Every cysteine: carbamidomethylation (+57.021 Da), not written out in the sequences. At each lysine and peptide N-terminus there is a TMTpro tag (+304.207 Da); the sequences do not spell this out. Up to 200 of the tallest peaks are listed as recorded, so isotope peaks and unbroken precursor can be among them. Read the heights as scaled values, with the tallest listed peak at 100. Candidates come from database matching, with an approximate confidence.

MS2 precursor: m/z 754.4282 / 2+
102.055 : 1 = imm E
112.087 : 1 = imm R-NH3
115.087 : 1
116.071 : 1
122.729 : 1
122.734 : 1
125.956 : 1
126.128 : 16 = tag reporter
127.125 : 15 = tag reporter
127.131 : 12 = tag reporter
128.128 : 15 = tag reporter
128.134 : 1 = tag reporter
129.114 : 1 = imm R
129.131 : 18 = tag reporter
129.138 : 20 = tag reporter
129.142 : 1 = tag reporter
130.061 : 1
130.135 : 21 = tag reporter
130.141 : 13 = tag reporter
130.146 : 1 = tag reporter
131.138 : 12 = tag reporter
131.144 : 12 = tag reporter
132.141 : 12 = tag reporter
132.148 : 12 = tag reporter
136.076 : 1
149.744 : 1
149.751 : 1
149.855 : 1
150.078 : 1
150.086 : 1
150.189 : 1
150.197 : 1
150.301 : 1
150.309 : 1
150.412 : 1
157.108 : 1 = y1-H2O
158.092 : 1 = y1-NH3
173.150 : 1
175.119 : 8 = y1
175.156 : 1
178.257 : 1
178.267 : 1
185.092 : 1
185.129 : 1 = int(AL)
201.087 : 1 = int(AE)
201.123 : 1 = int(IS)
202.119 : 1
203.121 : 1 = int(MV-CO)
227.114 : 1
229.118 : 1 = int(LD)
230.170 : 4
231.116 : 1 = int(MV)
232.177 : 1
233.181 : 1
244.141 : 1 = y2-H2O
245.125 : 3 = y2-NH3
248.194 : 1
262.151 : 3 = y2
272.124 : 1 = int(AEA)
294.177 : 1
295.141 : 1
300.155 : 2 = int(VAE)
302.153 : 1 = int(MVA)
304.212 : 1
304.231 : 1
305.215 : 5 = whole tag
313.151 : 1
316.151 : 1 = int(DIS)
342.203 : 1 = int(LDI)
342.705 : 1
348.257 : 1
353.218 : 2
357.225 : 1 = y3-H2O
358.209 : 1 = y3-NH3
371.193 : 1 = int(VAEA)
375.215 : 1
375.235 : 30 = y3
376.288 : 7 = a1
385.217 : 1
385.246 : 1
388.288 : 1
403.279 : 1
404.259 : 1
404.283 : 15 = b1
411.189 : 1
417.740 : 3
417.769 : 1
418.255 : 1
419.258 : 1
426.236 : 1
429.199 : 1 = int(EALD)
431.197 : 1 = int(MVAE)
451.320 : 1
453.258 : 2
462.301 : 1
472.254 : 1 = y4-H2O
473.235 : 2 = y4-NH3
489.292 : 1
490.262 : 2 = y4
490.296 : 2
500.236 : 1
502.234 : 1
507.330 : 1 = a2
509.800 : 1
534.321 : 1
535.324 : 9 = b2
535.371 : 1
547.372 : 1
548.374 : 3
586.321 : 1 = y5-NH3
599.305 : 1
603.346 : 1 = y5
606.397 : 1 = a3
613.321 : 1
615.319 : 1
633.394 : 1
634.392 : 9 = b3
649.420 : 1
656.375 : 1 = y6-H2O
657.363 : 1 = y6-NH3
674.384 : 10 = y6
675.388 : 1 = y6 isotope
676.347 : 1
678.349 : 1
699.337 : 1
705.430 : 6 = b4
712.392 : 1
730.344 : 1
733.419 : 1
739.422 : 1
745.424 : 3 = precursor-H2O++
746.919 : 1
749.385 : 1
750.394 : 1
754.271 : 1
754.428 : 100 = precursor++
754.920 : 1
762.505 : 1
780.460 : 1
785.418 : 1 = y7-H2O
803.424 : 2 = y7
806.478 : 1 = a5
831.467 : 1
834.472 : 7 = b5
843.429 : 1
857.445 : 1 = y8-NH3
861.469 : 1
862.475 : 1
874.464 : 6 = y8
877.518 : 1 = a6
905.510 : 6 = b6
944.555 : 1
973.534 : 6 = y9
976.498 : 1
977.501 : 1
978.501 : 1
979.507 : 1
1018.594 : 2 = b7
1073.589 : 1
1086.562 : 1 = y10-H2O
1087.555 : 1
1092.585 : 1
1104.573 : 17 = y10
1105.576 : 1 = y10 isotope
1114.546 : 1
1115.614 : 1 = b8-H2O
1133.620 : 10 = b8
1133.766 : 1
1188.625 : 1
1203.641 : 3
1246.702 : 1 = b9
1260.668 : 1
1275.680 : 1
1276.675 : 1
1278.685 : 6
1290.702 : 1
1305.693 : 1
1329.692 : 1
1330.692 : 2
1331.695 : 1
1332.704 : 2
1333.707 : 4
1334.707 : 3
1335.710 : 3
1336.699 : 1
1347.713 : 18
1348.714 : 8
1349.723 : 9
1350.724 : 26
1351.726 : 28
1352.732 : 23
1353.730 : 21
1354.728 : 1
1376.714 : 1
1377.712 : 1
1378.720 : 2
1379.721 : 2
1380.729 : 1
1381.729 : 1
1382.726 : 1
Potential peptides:
1. VMVAEALDISR: 99%
Mods: only the fixed ones; Formula: C59[13C]7H115N15[15N]2O20S; Bonds covered: 10 of 10; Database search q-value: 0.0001; Order not shown by the fragments: none

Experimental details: Sample organism: Mus musculus. Sample conditions: material: heart. For digestion, trypsin was used. Spectra from Orbitrap Fusion Lumos, fragmentation method HCD.